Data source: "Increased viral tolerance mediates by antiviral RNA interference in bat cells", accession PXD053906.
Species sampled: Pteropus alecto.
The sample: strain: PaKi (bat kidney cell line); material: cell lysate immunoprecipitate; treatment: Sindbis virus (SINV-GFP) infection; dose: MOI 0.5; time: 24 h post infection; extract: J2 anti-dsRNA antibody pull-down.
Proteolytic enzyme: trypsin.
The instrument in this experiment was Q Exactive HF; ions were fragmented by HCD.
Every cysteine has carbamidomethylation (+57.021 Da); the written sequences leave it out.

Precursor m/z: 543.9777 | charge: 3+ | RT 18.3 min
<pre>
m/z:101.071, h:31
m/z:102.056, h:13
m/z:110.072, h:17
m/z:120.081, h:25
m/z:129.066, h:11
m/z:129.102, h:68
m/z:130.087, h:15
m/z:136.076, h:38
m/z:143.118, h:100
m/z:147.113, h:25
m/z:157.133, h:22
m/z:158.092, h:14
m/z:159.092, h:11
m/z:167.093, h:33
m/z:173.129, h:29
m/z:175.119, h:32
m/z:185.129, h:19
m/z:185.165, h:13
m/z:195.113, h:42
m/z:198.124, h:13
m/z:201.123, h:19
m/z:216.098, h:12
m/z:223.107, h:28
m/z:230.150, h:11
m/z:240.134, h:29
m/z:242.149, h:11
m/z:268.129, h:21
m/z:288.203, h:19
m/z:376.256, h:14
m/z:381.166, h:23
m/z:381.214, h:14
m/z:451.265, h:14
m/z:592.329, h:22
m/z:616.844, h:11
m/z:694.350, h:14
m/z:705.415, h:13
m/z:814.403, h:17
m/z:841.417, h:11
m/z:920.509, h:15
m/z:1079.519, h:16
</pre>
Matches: no peptide assigned